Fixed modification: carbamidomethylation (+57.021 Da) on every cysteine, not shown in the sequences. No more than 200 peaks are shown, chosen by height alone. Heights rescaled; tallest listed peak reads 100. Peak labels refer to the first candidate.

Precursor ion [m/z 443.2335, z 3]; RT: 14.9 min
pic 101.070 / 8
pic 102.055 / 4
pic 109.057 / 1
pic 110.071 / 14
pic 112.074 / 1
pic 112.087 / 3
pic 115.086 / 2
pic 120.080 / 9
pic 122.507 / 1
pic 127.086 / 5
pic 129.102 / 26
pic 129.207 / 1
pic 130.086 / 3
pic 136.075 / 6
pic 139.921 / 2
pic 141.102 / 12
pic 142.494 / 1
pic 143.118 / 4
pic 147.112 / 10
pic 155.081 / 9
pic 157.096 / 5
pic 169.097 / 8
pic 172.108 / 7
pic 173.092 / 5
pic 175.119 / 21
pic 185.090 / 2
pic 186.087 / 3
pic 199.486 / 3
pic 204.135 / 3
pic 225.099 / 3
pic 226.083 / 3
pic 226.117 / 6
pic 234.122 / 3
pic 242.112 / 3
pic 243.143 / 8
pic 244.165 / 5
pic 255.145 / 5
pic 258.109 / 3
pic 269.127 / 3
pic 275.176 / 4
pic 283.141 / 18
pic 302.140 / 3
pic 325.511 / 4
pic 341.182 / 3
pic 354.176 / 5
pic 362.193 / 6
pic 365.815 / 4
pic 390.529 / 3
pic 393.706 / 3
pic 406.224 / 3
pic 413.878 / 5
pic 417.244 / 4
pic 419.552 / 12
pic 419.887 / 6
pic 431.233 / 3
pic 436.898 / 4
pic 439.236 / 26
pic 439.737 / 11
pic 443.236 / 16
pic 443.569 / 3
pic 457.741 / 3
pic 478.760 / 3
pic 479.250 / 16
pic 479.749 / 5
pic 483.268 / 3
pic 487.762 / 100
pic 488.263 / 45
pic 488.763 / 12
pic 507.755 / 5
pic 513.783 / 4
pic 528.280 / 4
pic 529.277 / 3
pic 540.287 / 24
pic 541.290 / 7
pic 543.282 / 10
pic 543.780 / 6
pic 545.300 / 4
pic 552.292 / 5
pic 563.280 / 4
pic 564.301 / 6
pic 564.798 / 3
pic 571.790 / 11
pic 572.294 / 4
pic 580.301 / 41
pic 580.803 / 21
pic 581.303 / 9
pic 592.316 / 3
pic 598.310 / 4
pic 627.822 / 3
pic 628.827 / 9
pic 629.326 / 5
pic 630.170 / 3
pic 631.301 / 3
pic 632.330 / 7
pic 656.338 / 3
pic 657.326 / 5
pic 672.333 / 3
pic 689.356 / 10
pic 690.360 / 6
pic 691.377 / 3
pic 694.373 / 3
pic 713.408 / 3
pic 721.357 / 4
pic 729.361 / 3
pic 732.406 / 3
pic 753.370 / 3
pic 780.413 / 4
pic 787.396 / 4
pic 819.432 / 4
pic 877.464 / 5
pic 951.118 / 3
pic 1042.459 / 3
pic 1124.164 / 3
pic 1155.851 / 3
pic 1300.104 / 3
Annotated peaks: 487.762 -> y9^2+; 488.263 -> y9^2+ M+1; 580.301 -> y11^2+; 439.236 -> y8^2+; 540.287 -> int PSRGAA; 580.803 -> y11^2+ M+1; 175.119 -> y1; 283.141 -> int PGQ; 443.236 -> prec^3+; 479.250 -> y9-NH3^2+; 141.102 -> a2; 419.552 -> y12^3+; 488.763 -> y9^2+ M+2; 439.737 -> y8^2+ M+1; 571.790 -> y11-NH3^2+; 543.282 -> y10-NH3^2+; 155.081 -> int PG; 628.827 -> y12^2+; 581.303 -> y11^2+ M+2; 169.097 -> b2; 101.070 -> imm. Q; 541.290 -> int PSRGAA M+1; 136.075 -> imm. Y; 226.117 -> b3; 419.887 -> y12^3+ M+1; 543.780 -> y10-NH3^2+ M+1; 127.086 -> int PG-CO; 629.326 -> y12^2+ M+1; 877.464 -> y8; 479.749 -> y9-NH3^2+ M+1; 354.176 -> b4; 572.294 -> y11-NH3^2+ M+1; 780.413 -> y7; 478.760 -> y9-H2O^2+; 186.087 -> int GQ; 112.087 -> imm. R-NH3; 443.569 -> prec^3+ M+1
Rank 1: APGQPPSRGAAYR
Assignment confidence: 99%
Backbone bonds with an ion: 7 of 12; Precursor neutral mass: 1326.679 Da; Stretches of unproven order: S7-Y12

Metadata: Sample details: run type: standard. The peptide ions were fragmented by HCD. Sample: chemically synthesised peptides.